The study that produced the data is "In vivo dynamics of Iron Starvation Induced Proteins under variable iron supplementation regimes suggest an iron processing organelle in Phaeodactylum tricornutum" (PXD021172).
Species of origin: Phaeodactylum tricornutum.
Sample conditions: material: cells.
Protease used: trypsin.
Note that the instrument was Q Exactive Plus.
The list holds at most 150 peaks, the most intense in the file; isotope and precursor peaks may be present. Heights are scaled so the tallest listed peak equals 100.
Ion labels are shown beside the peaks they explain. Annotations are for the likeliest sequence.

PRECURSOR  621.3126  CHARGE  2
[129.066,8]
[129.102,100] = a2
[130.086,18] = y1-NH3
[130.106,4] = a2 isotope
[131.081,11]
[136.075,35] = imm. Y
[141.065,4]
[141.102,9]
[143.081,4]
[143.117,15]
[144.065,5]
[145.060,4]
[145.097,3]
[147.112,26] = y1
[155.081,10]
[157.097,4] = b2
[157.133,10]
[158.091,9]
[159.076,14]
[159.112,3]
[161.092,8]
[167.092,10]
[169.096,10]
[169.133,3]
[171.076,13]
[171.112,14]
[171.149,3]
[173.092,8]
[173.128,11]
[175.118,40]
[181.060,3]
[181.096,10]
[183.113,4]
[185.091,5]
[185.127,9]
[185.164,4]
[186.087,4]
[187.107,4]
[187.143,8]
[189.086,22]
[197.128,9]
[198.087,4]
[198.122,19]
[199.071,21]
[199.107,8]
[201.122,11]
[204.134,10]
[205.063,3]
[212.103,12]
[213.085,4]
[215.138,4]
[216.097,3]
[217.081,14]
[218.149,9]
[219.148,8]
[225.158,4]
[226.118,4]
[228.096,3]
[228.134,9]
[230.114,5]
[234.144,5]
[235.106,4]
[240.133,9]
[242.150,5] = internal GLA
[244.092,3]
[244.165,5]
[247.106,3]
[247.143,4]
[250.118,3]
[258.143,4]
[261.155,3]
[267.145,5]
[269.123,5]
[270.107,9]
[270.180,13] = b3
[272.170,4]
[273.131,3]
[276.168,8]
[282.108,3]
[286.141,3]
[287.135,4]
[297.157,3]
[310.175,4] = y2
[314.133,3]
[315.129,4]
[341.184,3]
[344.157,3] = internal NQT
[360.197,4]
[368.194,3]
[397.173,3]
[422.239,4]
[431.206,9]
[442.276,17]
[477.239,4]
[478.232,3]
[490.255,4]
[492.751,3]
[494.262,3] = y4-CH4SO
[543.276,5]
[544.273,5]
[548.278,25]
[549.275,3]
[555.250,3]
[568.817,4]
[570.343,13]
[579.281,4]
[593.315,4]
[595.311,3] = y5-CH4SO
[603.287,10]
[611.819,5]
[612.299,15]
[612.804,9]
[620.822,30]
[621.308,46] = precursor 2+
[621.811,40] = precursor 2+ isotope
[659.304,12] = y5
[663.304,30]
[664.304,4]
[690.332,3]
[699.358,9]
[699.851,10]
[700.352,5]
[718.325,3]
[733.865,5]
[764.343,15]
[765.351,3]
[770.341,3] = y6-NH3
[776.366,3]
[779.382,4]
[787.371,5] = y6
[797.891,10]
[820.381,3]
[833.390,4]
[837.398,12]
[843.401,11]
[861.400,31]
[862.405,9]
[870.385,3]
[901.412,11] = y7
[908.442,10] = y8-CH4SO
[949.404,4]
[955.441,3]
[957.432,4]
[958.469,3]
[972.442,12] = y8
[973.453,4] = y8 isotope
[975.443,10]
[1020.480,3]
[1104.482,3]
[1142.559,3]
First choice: VGLANQTTM(ox)YK, probability 0.99
Modified residues: oxidation on M9
Calculated monoisotopic mass: 1240.6122 Da
Precursor error: -1.2 ppm
Matched intensity: 27%
Order taken from the database: V1-G2, T7-M9